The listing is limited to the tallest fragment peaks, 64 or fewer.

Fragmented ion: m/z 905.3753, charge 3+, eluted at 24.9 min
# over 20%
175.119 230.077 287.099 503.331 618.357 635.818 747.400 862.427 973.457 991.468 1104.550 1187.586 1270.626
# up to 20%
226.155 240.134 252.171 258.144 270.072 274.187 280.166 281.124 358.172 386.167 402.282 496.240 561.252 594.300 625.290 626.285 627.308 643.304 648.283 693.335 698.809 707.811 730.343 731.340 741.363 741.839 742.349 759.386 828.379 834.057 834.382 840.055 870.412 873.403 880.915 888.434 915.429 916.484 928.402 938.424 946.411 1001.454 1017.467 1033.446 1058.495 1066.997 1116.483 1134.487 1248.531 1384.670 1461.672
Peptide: NDGVKESSESTNT[Phospho]T[Phospho]IEDEDTKVR
How sure: fairly confident, 90%
Lower-ranked matches: NDGVKESSEST[Phospho]NTT[Phospho]IEDEDTKVR (doubtful, 5%)
The peaks do not settle the modification site.
Calculated mass: 2713.1005 Da | Error: +1.3 ppm | Matched intensity: 66% | Cleavages seen: 18 of 22 | Source protein: Calcium/calmodulin-dependent protein kinase type II subunit alpha (Camk2a, P11798) | Residues the ladder does not order: N1-D2, K5-E6, S8-E9
Fragment assignments (best match): 175.119 = y1; 230.077 = b2; 240.134 = int. KE-H2O; 252.171 = y4^2; 258.144 = int. KE; 270.072 = b3-NH3; 274.187 = y2; 287.099 = b3; 358.172 = a4; 386.167 = b4; 402.282 = y3; 496.240 = y8^2; 503.331 = y4; 594.300 = y10-H3PO4^2; 618.357 = y5; 625.290 = b6-H2O; 643.304 = b6; 730.343 = b7; 747.400 = y6; 862.427 = y7; 928.402 = b9-H2O; 946.411 = b9; 973.457 = y8-H2O; 991.468 = y8; 1033.446 = b10; 1104.550 = y9; 1116.483 = b11-H2O; 1134.487 = b11; 1187.586 = y10-H3PO4; 1248.531 = b12

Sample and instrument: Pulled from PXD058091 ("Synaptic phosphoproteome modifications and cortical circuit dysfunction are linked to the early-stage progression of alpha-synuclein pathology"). The material is from Mus musculus. Experimental condition: strain: C57; material: sensorimotor cortex homogenate; treatment: alpha-synuclein preformed fibrils; time: 3 months post-injection; extract: phosphopeptide enrichment (PolyMAC). The enzyme used for digestion was trypsin. Instrument used: Orbitrap Fusion Lumos. Fragmentation used: HCD.